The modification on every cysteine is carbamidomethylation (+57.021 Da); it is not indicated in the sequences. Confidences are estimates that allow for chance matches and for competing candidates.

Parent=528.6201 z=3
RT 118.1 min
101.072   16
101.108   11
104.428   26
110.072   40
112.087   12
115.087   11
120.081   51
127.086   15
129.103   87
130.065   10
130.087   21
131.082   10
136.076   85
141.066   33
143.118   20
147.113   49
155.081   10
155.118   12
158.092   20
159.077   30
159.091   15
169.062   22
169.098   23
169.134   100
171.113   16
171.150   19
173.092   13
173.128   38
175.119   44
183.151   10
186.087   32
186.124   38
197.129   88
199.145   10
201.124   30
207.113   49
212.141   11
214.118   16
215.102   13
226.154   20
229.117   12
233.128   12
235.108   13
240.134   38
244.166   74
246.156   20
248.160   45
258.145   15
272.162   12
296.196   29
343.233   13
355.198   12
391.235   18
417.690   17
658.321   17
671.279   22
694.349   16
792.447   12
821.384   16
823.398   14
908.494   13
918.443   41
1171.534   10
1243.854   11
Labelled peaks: 101.108 (imm K) | 110.072 (imm H) | 129.103 (y1-18) | 130.087 (y1-17) | 136.076 (imm Y) | 147.113 (y1) | 169.134 (a2) | 173.092 (y3-18^2) | 197.129 (b2) | 240.134 (int(VTG-18)) | 248.160 (y2) | 258.145 (int(VTG)) | 272.162 (int(TGL)) | 296.196 (b3) | 658.321 (y6) | 671.279 (int(PYGHTD)) | 821.384 (y7) | 918.443 (y8)
Sequence: VPVVTGLPYGHTDTK
Probability: 0.99
Error: +1.9 ppm
Bonds covered: 7 of 14
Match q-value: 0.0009
Source protein: Muramoyltetrapeptide carboxypeptidase (L490_2858, A0ABR4RCG4)
Location: 292-306
Species: Bordetella bronchiseptica

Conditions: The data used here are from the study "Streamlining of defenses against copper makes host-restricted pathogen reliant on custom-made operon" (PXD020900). Material from Bordetella bronchiseptica was analysed. Experimental condition: material: cells; medium: Stainer-Scholte medium. The digesting enzyme was trypsin. What were the spectra measured on? Q Exactive.